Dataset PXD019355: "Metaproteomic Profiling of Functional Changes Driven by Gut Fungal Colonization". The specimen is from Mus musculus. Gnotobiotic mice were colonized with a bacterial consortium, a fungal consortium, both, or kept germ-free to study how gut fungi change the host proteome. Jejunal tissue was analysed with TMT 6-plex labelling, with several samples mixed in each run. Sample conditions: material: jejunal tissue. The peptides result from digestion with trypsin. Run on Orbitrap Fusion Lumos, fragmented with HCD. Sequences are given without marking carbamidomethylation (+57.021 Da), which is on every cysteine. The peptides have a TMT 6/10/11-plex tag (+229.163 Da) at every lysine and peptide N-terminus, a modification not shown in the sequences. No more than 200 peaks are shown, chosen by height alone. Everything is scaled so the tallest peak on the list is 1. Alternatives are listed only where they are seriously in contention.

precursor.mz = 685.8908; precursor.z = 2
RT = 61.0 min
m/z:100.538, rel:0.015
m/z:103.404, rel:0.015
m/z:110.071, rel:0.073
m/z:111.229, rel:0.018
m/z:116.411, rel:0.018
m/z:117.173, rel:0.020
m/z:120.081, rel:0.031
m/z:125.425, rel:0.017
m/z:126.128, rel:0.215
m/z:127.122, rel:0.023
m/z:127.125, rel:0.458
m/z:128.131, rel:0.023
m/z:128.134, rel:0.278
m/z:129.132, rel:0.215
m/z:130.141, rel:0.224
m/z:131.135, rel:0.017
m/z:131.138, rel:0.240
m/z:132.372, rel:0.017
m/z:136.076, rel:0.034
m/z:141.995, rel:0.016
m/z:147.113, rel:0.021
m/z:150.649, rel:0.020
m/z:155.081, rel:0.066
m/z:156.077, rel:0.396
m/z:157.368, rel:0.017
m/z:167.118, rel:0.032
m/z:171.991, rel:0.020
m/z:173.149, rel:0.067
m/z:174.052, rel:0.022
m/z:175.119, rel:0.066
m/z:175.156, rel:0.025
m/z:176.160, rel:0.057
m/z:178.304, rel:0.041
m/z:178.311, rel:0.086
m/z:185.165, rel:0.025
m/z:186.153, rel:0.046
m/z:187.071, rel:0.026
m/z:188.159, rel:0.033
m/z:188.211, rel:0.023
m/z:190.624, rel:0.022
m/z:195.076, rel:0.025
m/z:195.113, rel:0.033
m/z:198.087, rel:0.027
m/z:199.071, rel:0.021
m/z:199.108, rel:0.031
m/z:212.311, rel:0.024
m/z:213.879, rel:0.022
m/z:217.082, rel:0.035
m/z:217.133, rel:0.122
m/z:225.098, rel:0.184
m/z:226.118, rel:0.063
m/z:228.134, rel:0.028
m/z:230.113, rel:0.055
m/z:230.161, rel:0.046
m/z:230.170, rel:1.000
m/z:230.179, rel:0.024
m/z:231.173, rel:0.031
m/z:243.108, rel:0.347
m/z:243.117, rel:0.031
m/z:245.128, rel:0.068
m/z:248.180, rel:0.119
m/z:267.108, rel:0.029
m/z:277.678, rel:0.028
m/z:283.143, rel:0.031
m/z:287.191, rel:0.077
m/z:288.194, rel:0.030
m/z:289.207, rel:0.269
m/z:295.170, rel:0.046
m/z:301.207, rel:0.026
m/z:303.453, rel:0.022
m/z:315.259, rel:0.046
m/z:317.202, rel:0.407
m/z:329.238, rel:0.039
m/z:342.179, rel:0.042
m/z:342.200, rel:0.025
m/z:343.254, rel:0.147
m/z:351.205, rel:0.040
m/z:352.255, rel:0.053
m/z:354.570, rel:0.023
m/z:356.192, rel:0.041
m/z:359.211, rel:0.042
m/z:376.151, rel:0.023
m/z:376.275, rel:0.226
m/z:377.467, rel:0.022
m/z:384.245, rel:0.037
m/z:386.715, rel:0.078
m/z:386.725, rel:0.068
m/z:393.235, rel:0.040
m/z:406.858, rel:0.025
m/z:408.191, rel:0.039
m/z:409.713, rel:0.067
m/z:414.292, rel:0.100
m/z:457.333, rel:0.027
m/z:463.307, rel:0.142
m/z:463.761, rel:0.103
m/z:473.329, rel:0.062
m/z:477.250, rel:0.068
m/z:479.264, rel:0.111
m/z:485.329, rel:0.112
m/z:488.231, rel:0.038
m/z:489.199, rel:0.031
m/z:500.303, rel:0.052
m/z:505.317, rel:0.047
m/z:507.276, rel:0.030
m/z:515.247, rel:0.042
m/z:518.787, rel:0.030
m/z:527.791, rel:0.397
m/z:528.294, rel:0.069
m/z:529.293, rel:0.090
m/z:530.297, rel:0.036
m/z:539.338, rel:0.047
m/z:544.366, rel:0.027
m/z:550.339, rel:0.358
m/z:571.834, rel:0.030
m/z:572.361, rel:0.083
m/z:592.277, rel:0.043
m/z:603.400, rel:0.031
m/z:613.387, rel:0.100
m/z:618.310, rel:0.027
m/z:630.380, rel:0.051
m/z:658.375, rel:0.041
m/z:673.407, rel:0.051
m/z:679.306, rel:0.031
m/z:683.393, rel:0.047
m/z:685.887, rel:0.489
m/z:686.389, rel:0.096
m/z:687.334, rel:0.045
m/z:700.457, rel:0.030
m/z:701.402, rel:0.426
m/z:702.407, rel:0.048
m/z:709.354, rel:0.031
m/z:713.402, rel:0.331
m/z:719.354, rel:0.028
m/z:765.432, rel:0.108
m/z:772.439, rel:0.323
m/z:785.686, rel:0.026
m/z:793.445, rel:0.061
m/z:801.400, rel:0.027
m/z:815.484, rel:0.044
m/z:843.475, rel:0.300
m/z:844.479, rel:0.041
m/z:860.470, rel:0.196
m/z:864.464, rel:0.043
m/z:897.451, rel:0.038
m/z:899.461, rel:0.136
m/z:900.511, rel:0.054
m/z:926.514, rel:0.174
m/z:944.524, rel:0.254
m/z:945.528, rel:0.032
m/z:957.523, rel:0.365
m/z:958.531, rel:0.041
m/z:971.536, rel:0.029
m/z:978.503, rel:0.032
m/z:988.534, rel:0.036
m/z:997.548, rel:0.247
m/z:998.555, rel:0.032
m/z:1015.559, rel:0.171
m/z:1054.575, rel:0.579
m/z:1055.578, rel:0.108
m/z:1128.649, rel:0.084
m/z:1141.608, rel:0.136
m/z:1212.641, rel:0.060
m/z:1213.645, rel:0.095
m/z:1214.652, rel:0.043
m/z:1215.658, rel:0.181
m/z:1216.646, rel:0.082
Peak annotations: 376.275: y1 +K | 463.307: y2 +S | 550.339: y3 +S | 713.402: y4 +Y | 860.470: y5 +F | 957.523: y6 +P | 479.264: y6 2+ | 1054.575: y7 +P | 527.791: y7 2+ | 317.202: b1 +S | 658.375: b4 +PPF | 518.787: y7-H2O 2+ | 289.207: a1 | 630.380: a4 | 685.887: precursor 2+ | 342.179: internal PPF | 408.191: internal PFY | 592.277: internal PPFYS | 679.306: internal PPFYSS | 120.081: imm. F | 136.076: imm. Y | 230.170: cleaved tag | 126.128: tag reporter | 127.122: tag reporter | 127.125: tag reporter | 128.131: tag reporter | 128.134: tag reporter | 129.132: tag reporter | 130.141: tag reporter | 131.135: tag reporter | 131.138: tag reporter | 231.173: cleaved tag isotope | 528.294: y7 2+ isotope | 686.389: precursor 2+ isotope | 958.531: y6 isotope | 1055.578: y7 isotope
Sequence: SPPFYSSK (confidence 99%)
Mods: only the fixed ones
Formula: C59[13C]8H101N11[15N]2O17
Theoretical neutral mass: 1369.7647 Da
Precursor error: +1.7 ppm
Explained intensity: 46%
Bond coverage: 7 of 7
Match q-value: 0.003
Protein: Meprin A subunit beta (Mep1b, Q61847)
Protein positions: 451-458
Species: Mus musculus
Observed mass: 1369.767 Da
Termini: one end was not made by the enzyme
Residues the ladder does not order: none